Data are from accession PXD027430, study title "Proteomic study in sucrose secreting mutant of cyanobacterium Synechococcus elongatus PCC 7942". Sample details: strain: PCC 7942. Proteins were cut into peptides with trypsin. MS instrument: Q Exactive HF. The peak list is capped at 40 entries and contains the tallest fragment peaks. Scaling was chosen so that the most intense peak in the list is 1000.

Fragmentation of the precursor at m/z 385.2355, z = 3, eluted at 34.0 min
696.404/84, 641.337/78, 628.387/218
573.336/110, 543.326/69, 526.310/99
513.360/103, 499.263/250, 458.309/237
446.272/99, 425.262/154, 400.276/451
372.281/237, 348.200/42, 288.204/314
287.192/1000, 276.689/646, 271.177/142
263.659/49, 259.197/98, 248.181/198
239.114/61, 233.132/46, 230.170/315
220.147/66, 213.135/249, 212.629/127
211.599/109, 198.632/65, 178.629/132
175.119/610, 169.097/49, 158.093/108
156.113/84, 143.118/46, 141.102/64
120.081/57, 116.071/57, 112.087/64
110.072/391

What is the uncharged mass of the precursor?
Multiplying (m/z − 1.00728) by 3 gives a neutral mass of 1152.685 Da.

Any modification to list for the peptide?
Yes, it has a TMT 6/10/11-plex tag on the N-terminus.

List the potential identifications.
(tmt)-GLLDTHLR
Estimated confidence: 99%
Also possible: none in contention

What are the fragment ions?
mz,ion
175.119,y_1
288.204,y_2
425.262,y_3
213.135,y_3^2+
526.310,y_4
263.659,y_4^2+
641.337,y_5
287.192,b_1
400.276,b_2
513.360,b_3
628.387,b_4
158.093,y_1-17
271.177,y_2-17
259.197,a_1
372.281,a_2
239.114,internal TH
110.072,H immonium
112.087,R-17 immonium
230.170,cleaved tag